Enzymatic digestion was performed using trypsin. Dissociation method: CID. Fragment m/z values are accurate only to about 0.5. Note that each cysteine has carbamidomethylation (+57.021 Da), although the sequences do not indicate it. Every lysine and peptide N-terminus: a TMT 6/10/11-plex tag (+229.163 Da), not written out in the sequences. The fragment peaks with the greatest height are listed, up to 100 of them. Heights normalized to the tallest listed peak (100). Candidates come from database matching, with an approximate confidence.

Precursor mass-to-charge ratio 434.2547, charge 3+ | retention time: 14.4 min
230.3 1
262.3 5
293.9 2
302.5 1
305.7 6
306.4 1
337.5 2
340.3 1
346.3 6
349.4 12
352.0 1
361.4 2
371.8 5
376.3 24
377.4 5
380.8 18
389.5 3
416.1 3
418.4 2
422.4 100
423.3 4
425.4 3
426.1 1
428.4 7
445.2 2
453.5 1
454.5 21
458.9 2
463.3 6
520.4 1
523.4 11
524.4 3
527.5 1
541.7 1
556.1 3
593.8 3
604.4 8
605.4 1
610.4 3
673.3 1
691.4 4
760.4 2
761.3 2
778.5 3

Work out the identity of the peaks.
376.3 = y1; 523.4 = y2; 262.3 = y2^2+; 610.4 = y3; 305.7 = y3^2+; 349.4 = y4^2+; 604.4 = b4; 691.4 = b5; 346.3 = b5^2+; 778.5 = b6; 760.4 = b6-H2O; 380.8 = b6-H2O^2+; 454.5 = b7-H2O^2+; 377.4 = y1 iso1; 524.4 = y2 iso1; 605.4 = b4 iso1

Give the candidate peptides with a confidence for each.
  SSSISSFK 0.95

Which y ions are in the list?
y1, y2, y3 and y4.